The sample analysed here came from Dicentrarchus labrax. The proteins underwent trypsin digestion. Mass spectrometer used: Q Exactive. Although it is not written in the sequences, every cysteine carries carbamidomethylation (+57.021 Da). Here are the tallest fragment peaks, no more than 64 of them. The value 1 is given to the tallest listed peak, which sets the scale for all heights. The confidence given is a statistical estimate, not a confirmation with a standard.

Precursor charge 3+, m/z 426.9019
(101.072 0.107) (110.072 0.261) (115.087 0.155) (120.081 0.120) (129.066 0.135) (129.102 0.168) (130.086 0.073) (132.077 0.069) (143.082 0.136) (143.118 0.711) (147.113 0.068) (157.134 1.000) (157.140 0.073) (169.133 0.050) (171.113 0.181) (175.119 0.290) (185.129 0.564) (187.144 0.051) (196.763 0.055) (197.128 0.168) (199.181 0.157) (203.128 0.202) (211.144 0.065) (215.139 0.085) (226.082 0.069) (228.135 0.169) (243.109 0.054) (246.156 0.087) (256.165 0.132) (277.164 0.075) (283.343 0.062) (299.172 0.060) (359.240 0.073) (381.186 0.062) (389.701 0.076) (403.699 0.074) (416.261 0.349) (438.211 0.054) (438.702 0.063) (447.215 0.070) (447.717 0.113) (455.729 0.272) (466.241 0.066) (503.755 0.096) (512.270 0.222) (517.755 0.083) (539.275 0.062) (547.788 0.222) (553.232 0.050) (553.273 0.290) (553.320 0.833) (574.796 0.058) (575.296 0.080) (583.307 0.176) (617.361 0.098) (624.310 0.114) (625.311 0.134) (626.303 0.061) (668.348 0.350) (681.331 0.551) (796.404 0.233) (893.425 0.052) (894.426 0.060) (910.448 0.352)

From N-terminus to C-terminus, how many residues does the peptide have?
Number of residues: 12.

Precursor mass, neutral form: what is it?
With 1.00728 as the proton mass, (m/z − 1.00728) × 3 = 1277.684 Da.

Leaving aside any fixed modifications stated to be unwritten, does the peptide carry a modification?
No reportable modification.

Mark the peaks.
ion	m/z
y1+ +R	175.119
y2+ +A	246.156
y3+ +L	359.240
y4+ +G	416.261
y5+ +H	553.320
y5++	277.164
y6+ +D	668.348
y7+ +Q	796.404
y8+ +N	910.448
y8++	455.729
y9++ +L	512.270
y10++ +A	547.788
y11++ +A	583.307
b2+ +IA	185.129
b3+ +A	256.165
y7-H2O++	389.701
y8-NH3+	893.425
y8-NH3++	447.215
y9-NH3++	503.755
y10-NH3++	539.275
y11-NH3++	574.796
a2+	157.134
int. AA-CO	115.087
int. AA	143.082
int. NQ	243.109
Imm-Q	101.072
Imm-H	110.072
y11-NH3++ M+1	575.296

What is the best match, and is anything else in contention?
IAALNQDHGLAR
Confidence: 0.99
Probably mixed in: GIGASGSFR (2+, m/z 426.22): b2+ 171.113, b3+ 228.135, b4+ 299.172, y4+ 466.241, y5+ 553.273, y6+ 624.310, y7+ 681.331